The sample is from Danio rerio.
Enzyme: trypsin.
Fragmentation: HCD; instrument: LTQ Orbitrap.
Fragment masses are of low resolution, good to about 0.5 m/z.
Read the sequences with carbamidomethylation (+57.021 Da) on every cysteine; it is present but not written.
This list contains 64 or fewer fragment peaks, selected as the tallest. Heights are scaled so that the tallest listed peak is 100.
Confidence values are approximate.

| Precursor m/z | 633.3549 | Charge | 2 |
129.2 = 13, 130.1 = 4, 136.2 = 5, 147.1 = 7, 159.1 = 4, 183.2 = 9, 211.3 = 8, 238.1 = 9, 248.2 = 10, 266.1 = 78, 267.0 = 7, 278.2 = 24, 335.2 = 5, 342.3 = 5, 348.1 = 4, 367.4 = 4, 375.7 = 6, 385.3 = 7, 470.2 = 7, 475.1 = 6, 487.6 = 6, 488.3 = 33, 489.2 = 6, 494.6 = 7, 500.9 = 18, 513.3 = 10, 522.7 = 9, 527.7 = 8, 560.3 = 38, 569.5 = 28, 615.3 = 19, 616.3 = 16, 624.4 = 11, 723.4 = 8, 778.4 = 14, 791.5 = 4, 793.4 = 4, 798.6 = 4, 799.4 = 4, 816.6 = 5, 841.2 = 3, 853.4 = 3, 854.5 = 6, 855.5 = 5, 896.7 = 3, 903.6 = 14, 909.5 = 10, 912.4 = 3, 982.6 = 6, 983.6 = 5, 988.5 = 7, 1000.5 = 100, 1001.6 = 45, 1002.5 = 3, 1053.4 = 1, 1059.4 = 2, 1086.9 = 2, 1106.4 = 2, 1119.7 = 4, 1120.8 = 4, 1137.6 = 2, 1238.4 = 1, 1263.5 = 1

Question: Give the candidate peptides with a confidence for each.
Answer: AGHPSSLKPIMK
Reliability: 99%
Runners-up: none

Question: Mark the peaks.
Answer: b2 or y1-H2O 129.2, y1 147.1, a3 238.1, b3-H2O 248.2, b3 266.1, y2 278.2, a4 335.2, y4-H2O 470.2, y4 488.3, y4 iso1 489.2, y9²⁺ 500.9, b11²⁺ or y10-H2O²⁺ 560.3, y10²⁺ 569.5, prec-H2O²⁺ 624.4, b8 778.4, y7-H2O 798.6, y7-NH3 799.4, y7 816.6, y8 903.6, y9-H2O 982.6, b10 988.5, y9 1000.5, y9 iso1 1001.6, y10 1137.6